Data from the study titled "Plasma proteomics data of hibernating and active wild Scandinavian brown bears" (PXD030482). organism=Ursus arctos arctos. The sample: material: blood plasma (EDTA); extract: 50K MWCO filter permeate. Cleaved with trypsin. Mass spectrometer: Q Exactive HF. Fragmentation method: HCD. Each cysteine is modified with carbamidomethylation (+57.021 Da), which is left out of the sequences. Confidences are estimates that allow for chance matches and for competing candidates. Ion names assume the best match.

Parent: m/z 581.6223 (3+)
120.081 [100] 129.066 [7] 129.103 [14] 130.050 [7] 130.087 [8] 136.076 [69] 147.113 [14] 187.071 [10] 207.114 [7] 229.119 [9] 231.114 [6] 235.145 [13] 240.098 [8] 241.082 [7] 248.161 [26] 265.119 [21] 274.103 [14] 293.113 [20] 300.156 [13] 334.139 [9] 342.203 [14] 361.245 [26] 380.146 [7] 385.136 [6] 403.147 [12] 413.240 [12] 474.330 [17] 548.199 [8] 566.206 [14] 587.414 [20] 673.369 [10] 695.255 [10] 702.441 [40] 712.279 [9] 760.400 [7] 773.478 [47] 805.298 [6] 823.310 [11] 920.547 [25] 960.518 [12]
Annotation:
120.081	imm. F
129.103	y1-18
130.087	y1-17
136.076	imm. Y
147.113	y1
187.071	internal GE
229.119	internal DL
248.161	y2
265.119	a2
274.103	internal ESG
293.113	b2
300.156	internal ADL
334.139	internal FAD
342.203	internal DLL
361.245	y3
380.146	b3
403.147	internal ESGE
413.240	internal ADLL
474.330	y4
548.199	b5-18
566.206	b5
587.414	y5
695.255	b6
702.441	y6
773.478	y7
805.298	b7-18
823.310	b7
920.547	y8
Rank 1: YESGEEQFADLLLTK [99%]
Modified residues: none; Chemical formula: C78H119N17O28; Theoretical neutral mass: 1741.8410 Da; Residues the ladder does not order: Y1-E2, G4-E5